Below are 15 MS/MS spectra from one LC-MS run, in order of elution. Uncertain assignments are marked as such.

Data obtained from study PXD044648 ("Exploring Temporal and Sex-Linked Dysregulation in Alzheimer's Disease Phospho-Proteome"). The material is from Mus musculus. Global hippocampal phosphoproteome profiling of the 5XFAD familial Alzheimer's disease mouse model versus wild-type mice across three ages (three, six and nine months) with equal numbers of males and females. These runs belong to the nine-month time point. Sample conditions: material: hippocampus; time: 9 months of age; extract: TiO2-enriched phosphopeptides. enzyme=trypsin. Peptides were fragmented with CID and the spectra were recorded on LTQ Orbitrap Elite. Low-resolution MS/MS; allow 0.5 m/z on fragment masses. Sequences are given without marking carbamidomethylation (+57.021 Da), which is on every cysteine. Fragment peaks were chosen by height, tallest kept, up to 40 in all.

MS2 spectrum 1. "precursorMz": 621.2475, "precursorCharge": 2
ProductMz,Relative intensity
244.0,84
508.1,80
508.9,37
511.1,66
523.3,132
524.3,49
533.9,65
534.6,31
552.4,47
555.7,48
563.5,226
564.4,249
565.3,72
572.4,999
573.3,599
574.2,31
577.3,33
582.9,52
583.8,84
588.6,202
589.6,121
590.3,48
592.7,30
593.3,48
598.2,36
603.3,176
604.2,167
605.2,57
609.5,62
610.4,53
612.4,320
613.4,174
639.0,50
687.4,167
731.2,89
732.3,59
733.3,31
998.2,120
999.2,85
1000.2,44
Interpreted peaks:
m/z 244.0: y2+ +PK
m/z 603.3: y5+ +NNM
m/z 731.2: y7+ +GA
m/z 511.1: b4+
m/z 639.0: b6+ +GA
m/z 998.2: b9+ +NNM
m/z 572.4: precursor-H3PO4++
m/z 612.4: precursor-H2O++
m/z 999.2: b9+ isotope
ID: [Acetyl]-AS[Phospho]TEGANNMPK (confidence 0.55); alternatively [Acetyl]-AST[Phospho]EGANNMPK (confidence 0.35)
Localization is not certain.
Protein match: Excitatory amino acid transporter 2 (Slc1a2, P43006)
Protein positions: 2-12

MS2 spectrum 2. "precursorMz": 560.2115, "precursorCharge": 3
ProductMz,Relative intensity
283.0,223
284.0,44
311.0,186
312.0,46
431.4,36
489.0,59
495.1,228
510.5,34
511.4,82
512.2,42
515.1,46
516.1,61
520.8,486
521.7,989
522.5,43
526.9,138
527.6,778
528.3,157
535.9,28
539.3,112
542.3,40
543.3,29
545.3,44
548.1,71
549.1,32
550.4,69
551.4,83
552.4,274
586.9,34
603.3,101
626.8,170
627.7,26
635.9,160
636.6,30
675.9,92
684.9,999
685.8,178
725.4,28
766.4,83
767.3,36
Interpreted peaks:
m/z 516.1: y9++
m/z 684.9: y12++ +YSS
m/z 766.4: y13++ +Y
m/z 311.0: b2+ +FY
m/z 635.9: y12-H3PO4++
m/z 675.9: y12-H2O++
m/z 431.4: b8-H3PO4++
m/z 283.0: a2+
m/z 603.3: y11++ or b10-H2O++
m/z 527.6: precursor-H3PO4+++
ID: FYYSSGS[Phospho]SS[Phospho]PTHAK (confidence 0.25); alternatively FYYSSGSS[Phospho]S[Phospho]PTHAK (confidence 0.20); alternatively FYYSS[Phospho]GSSS[Phospho]PTHAK (confidence 0.10); alternatively FYYSSGSSS[Phospho]PT[Phospho]HAK (confidence 0.10)
Localization is not certain.

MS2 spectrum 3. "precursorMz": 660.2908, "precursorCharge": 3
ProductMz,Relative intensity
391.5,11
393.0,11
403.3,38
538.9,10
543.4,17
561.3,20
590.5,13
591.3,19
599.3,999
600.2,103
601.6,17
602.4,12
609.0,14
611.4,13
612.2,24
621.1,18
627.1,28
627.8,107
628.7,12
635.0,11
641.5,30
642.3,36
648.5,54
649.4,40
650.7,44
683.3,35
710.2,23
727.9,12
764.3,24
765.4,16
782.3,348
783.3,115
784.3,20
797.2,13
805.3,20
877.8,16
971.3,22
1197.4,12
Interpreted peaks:
m/z 403.3: y7++
m/z 599.3: y10++ +PNT[Phospho]
m/z 612.2: b6+
m/z 683.3: b7+ +A
m/z 782.3: b8+ +V
m/z 764.3: b8-H2O+
m/z 627.8: precursor-H3PO4+++
m/z 783.3: b8+ isotope
ID: SPPDQSAVPNT[Phospho]PPST[Phospho]PVK (confidence 0.60); alternatively SPPDQSAVPNT[Phospho]PPS[Phospho]TPVK (confidence 0.30)
Localization is not certain.
Protein match: Alpha-adducin (Add1, Q9QYC0)
Protein positions: 600-617

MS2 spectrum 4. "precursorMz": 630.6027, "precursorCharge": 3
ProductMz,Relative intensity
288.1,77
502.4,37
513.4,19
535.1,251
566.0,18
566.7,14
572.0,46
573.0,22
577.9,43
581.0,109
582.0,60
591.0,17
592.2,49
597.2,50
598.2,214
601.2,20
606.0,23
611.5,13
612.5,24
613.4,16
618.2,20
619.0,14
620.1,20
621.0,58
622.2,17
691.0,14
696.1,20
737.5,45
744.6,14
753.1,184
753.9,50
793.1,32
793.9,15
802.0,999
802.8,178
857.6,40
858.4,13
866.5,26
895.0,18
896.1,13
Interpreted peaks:
m/z 696.1: y11++
m/z 535.1: y13+++ +PD
m/z 866.5: y14++ +E
m/z 753.1: b14-H3PO4++ or y13-H3PO4++
m/z 802.0: y13++ or b14++
m/z 598.2: precursor-H3PO4+++
ID: TGEPDEEEGTFRSS[Phospho]IR (confidence 0.45); alternatively TGEPDEEEGTFRS[Phospho]SIR (confidence 0.35); alternatively TGEPDEEEGT[Phospho]FRSSIR (confidence 0.15)
Localization is not certain.
Protein match: Phospholemman (Fxyd1, Q9Z239)
Protein positions: 70-85

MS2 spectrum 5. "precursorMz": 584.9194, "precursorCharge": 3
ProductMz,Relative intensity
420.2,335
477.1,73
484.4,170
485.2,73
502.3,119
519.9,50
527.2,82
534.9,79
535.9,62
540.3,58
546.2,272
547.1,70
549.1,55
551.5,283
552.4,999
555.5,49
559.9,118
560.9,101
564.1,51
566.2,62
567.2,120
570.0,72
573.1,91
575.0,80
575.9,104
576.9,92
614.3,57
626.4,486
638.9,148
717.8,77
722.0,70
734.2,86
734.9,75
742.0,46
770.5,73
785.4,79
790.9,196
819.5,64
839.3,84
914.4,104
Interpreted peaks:
m/z 477.1: y4+
m/z 614.3: y5+ +H
m/z 839.3: y7+ +PQ
m/z 420.2: y7++
m/z 549.1: y9++ +EE
m/z 626.4: y11++ +PG
m/z 734.2: y13++ +SE
m/z 790.9: y14++ +L
m/z 502.3: b5+
m/z 785.4: b8+ +PGE
m/z 914.4: b9+ +E
m/z 638.9: b12++ +PQH
m/z 819.5: b15++ +PS[Phospho]P
m/z 722.0: b14-H3PO4++
m/z 770.5: b15-H3PO4++
m/z 552.4: precursor-H3PO4+++
ID: ATLSEPGEEPQHPS[Phospho]PP (confidence 0.99)
Theoretical neutral mass: 1751.7404 Da
Precursor mass error: -2.3 ppm
Protein match: Protein phosphatase 1 regulatory subunit 1B (Ppp1r1b, Q60829)
Protein positions: 179-194

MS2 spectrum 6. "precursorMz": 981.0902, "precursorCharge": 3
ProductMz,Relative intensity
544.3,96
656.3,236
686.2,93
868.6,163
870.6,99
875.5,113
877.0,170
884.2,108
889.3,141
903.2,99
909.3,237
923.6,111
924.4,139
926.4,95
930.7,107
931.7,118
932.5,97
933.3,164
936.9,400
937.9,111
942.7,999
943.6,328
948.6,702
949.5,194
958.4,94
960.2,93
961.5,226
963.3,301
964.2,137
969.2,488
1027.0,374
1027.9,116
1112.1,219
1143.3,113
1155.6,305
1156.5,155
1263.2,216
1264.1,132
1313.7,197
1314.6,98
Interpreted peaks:
m/z 656.3: y6+
m/z 544.3: y10++
m/z 926.4: y16++
m/z 1027.0: y18++ +SN
m/z 1112.1: y20++ +GL
m/z 1155.6: y21++ +S
m/z 1263.2: y23++ +SQ
m/z 1313.7: y24++ +T
m/z 909.3: y25+++ +V
m/z 889.3: b9+
m/z 870.6: b16++
m/z 958.4: b10-H2O+
m/z 1143.3: b22-H3PO4++ or b21++
m/z 948.6: precursor-H3PO4+++
ID: SEVTSQSGLSNS[Phospho]S[Phospho]DSLDSSTRPPSVTR (confidence 0.15); alternatively SEVTSQSGLSNS[Phospho]SDS[Phospho]LDSSTRPPSVTR (confidence 0.15); alternatively SEVTSQSGLSNSS[Phospho]DS[Phospho]LDSSTRPPSVTR (confidence 0.15); alternatively SEVTSQSGLS[Phospho]NS[Phospho]SDSLDSSTRPPSVTR (confidence 0.05)
Localization is not certain.

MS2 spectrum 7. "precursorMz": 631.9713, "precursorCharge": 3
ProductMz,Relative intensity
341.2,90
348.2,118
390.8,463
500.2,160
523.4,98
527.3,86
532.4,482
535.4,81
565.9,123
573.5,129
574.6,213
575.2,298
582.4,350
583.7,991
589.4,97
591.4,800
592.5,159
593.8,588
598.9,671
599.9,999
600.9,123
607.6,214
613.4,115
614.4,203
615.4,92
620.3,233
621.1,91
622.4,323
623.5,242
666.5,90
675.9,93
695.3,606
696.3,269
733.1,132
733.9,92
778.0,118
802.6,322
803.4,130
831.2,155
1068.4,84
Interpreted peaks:
m/z 341.2: y3+ +PPK
m/z 695.3: y6+ +PQE
m/z 348.2: y6++
m/z 532.4: y10++
m/z 831.2: b8+
m/z 500.2: b10++ +PA
m/z 1068.4: b11-H2O+
m/z 591.4: b12-H2O++
m/z 598.9: precursor-H3PO4+++
m/z 696.3: y6+ isotope
ID: SAT[Phospho]PPPAEPASLPQEPPK (confidence 0.35); alternatively S[Phospho]ATPPPAEPASLPQEPPK (confidence 0.25)
Localization is not certain.

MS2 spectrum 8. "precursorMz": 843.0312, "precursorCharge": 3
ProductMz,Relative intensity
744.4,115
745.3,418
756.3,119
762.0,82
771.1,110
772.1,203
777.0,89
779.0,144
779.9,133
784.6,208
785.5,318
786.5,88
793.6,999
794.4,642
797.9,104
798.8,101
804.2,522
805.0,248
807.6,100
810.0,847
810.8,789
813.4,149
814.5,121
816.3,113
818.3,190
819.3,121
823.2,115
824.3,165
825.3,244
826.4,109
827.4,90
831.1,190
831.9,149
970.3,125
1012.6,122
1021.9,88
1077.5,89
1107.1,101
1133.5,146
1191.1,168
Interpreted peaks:
m/z 1107.1: y19++
m/z 970.3: b10+
m/z 1191.1: b22++
m/z 1133.5: b21++ or y20-H2O++
m/z 810.0: precursor-H3PO4+++
ID: GDAAGDKLELSEDS[Phospho]PNSEQELDK (confidence 0.70); alternatively GDAAGDKLELSEDSPNS[Phospho]EQELDK (confidence 0.15); alternatively GDAAGDKLELS[Phospho]EDSPNSEQELDK (confidence 0.05)
Localization is not certain.

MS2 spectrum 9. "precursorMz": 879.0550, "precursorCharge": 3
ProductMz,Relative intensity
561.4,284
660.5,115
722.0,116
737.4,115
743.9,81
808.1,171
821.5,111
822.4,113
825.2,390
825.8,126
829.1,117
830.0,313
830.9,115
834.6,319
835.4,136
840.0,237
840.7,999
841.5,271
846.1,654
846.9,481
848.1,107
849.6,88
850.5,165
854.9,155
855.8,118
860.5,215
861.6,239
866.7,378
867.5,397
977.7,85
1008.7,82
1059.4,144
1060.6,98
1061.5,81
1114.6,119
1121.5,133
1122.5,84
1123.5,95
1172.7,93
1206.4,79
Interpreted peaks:
m/z 737.4: y6+
m/z 866.7: y7+ +E
m/z 1121.5: y10+ +PSA
m/z 561.4: y10++
m/z 660.5: y12++ +PT
m/z 743.9: y13++ +S[Phospho]
m/z 977.7: y17++
m/z 1172.7: b21-H2O++
m/z 846.1: precursor-H3PO4+++
m/z 1122.5: y10+ isotope
ID: QSLGES[Phospho]PRTLS[Phospho]PTPSAEGYQDVR (confidence 0.40); alternatively QS[Phospho]LGESPRTLS[Phospho]PTPSAEGYQDVR (confidence 0.20); alternatively QSLGES[Phospho]PRTLSPT[Phospho]PSAEGYQDVR (confidence 0.10)
Localization is not certain.

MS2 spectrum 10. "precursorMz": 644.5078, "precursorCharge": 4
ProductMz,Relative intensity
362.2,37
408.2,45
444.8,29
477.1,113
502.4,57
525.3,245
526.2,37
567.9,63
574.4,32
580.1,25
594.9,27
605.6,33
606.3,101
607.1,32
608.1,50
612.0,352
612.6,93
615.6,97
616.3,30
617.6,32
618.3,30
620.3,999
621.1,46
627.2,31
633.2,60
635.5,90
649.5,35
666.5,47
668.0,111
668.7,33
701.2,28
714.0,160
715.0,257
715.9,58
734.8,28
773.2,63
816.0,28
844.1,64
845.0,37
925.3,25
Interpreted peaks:
m/z 666.5: y11++
m/z 715.0: y12++ +P
m/z 477.1: y12+++
m/z 612.0: b5+
m/z 525.3: b10-H3PO4++
m/z 620.3: precursor-H3PO4++++
ID: S[Phospho]EDTVPEAAS[Phospho]PPPSQGQHYFDR (confidence 0.45); alternatively SEDT[Phospho]VPEAAS[Phospho]PPPSQGQHYFDR (confidence 0.20)
Localization is not certain.

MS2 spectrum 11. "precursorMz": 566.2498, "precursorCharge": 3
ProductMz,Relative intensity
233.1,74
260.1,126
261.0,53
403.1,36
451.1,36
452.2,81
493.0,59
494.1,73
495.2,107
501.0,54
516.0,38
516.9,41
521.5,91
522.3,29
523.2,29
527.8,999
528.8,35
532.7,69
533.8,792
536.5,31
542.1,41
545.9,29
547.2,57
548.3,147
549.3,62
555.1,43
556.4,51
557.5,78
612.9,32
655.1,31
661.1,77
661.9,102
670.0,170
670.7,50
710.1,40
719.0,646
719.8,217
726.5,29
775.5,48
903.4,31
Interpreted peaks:
m/z 260.1: y2+ +IK
m/z 719.0: y11++
m/z 775.5: y12++ +L
m/z 521.5: b8++
m/z 557.5: y5-H3PO4+
m/z 726.5: y12-H3PO4++
m/z 556.4: b9-H3PO4++
m/z 661.9: y10++ or b10++
m/z 670.0: y11-H3PO4++ or b11-H3PO4++
m/z 533.8: precursor-H3PO4+++
ID: FLNRSS[Phospho]QES[Phospho]LDIK (confidence 0.50); alternatively FLNRS[Phospho]SQES[Phospho]LDIK (confidence 0.45)
Localization is not certain.
Protein match: Ribosomal protein S6 kinase delta-1 (Rps6kc1, Q8BLK9)
Protein positions: 418-430

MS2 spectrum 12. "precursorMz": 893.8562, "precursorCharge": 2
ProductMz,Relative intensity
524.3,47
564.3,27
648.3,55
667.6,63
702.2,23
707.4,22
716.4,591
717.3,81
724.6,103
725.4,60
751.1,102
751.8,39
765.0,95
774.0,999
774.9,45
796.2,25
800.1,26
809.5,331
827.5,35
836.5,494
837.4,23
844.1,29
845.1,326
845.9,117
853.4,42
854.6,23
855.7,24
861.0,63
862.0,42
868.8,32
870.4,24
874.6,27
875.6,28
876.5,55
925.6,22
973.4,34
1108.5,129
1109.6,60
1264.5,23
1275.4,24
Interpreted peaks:
m/z 648.3: y5+
m/z 876.5: y7+ +EV
m/z 973.4: y8+ +P
m/z 751.1: y13-H3PO4++
m/z 796.2: b7-H2O+
m/z 716.4: y12++ or b7-H3PO4+
m/z 845.1: precursor-H3PO4++
ID: STS[Phospho]PPPS[Phospho]PEVWAESR (confidence 0.75); alternatively S[Phospho]TSPPPS[Phospho]PEVWAESR (confidence 0.10)
Localization is not certain.
Protein match: Dematin (Dmtn, Q9WV69)
Protein positions: 90-104

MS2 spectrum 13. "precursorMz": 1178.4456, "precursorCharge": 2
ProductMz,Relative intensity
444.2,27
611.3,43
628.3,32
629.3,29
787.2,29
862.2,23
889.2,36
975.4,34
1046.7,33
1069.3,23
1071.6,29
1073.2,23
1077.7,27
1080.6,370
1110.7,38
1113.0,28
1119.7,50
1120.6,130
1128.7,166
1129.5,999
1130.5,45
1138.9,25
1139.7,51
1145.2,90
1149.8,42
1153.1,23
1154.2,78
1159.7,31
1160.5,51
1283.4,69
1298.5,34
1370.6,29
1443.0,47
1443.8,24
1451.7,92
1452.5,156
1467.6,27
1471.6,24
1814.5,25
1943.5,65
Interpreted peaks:
m/z 444.2: y4+
m/z 628.3: y6+ +LA
m/z 1283.4: y11+
m/z 1467.6: y13+ +AL
m/z 889.2: b8+
m/z 1073.2: b10+ +AL
m/z 611.3: y6-NH3+
m/z 1298.5: y12-H3PO4+
m/z 862.2: b9-H3PO4+
m/z 975.4: b10-H3PO4+
m/z 1814.5: b17-H3PO4+
m/z 1943.5: b18-H3PO4+
m/z 1129.5: precursor-H3PO4++
ID: YAGS[Phospho]GEEDALS[Phospho]EEDDLAEPAK (confidence 0.90)
Theoretical neutral mass: 2354.8716 Da
Precursor mass error: +2.1 ppm
Protein match: Terminal uridylyltransferase 7 (Tut7, Q5BLK4)
Protein positions: 881-901

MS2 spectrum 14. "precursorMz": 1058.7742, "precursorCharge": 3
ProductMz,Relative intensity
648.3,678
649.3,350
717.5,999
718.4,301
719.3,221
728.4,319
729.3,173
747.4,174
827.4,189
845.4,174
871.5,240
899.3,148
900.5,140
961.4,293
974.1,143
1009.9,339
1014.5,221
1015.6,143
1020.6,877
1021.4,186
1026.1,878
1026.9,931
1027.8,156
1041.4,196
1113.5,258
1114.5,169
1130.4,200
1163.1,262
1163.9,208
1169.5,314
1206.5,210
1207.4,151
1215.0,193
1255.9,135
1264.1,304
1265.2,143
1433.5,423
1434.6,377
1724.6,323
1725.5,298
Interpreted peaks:
m/z 648.3: y5+
m/z 1433.5: y12+
m/z 717.5: y12++
m/z 1130.4: b9+
m/z 871.5: b14++
m/z 1163.9: b19++
m/z 1264.1: b21++ +EA
m/z 974.1: y17-H3PO4++
m/z 899.3: b7-NH3+
m/z 1113.5: b9-NH3+
m/z 1169.5: b10-H2O+
m/z 1215.0: b21-H3PO4++
m/z 1026.1: precursor-H3PO4+++
m/z 649.3: y5+ isotope
m/z 1114.5: b9-NH3+ isotope
m/z 1434.6: y12+ isotope
ID: QREM[Oxidation]LLEDVGS[Phospho]EEEPEEDDEAPFQEK (confidence 0.60)

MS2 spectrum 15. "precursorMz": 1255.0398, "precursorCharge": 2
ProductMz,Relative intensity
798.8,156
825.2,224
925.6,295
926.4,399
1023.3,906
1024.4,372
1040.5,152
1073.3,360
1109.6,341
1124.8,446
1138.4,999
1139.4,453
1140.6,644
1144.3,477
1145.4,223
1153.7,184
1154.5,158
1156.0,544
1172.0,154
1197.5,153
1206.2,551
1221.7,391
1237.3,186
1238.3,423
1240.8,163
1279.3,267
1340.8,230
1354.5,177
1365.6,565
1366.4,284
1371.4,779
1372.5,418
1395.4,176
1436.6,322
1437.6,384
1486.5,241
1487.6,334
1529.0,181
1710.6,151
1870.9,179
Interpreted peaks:
m/z 825.2: y6+
m/z 926.4: y7+ +T
m/z 1023.3: y8+ +P
m/z 1138.4: y9+ +D
m/z 1365.6: y11+ +NL
m/z 1436.6: y12+ +A
m/z 1197.5: y20++
m/z 1073.3: b9+
m/z 1144.3: b10+ +A
m/z 1371.4: b12+ +NL
m/z 1486.5: b13+ +D
m/z 1870.9: b16+ +PTW
m/z 1040.5: y9-H3PO4+
m/z 1354.5: b12-NH3+
m/z 1206.2: precursor-H3PO4++
m/z 1024.4: y8+ isotope
m/z 1139.4: y9+ isotope
m/z 1145.4: b10+ isotope
m/z 1366.4: y11+ isotope
m/z 1372.5: b12+ isotope
ID: DEDDVEQELANLDPTWVES[Phospho]PK (confidence 0.90)
Theoretical neutral mass: 2508.0581 Da
Precursor mass error: +2.8 ppm
Protein match: SRSF protein kinase 2 (Srpk2, O54781)
Protein positions: 360-380